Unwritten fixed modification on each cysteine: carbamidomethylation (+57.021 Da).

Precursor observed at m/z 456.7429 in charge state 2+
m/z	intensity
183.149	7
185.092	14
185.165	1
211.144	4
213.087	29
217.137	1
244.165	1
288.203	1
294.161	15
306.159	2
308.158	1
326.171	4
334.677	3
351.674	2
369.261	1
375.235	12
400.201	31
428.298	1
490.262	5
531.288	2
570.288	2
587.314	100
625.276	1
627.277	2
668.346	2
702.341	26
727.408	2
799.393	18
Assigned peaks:
| m/z | ion |
|---|---|
| 587.314 | y5 |
| 400.201 | y7(2+) |
| 213.087 | internal PD |
| 702.341 | y6 |
| 799.393 | y7 |
| 294.161 | y5(2+) |
| 185.092 | internal PD-CO |
| 375.235 | y3 |
| 183.149 | a2 |
| 490.262 | y4 |
| 326.171 | b3 |
| 211.144 | b2 |
| 570.288 | y5-NH3 |
| 351.674 | y6(2+) |
| 288.203 | y2 |
| 625.276 | b6 |
| 308.158 | b3-H2O |
Sequence: LPDPDSLR (confidence 99%)
PTMs: none; Mass error: +0.0 ppm; Explained intensity: 94%; Organism: Chaetomium thermophilum; Order not fixed by the main ion series: L7-R8

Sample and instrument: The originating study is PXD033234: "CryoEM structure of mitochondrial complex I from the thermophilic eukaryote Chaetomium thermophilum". This one is from Thermochaetoides thermophila. The sample: material: purified mitochondrial complex I. The proteins had been digested by trypsin. Precursors were fragmented using HCD; instrument: Orbitrap Fusion Lumos.